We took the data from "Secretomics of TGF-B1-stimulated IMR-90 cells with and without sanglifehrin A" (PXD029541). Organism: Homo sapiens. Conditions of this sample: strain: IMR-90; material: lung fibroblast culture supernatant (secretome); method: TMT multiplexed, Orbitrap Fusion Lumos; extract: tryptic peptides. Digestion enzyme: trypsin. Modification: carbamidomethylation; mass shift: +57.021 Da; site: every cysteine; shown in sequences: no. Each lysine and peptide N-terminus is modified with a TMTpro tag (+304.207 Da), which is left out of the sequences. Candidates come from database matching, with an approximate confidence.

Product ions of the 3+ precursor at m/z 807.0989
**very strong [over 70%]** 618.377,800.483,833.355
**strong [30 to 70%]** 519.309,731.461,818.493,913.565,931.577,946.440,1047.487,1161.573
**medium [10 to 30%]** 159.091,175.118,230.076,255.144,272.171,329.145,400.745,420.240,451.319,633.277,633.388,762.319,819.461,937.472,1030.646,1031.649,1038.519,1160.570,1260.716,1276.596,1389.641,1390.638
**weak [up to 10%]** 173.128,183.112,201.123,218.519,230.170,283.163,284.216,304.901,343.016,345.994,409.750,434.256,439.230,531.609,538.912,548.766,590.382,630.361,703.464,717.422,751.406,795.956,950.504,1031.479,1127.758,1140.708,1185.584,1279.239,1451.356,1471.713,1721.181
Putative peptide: DVVLSIVNDLTIAESNCPR, 0.99
Theoretical neutral mass: 2418.2749 Da | Precursor error: -0.0 ppm | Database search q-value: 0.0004 | Species: Homo sapiens
Labelled peaks:
y1 175.118
y2 272.171
y5 633.277
y6 762.319
y7 833.355
y8 946.440
y9 1047.487
y10 1160.570
y12 1389.641
b1 420.240
b2 519.309
b3 618.377
b4 731.461
b5 818.493
b6 931.577
b7 1030.646
y2-17 255.144
b5-18 800.483
b6-18 913.565
a3 590.382
a4 703.464
int. LS-28 173.128
int. LS-18 183.112
int. LS 201.123
int. ND 230.076
int. VND 329.145
y12 13C 1390.638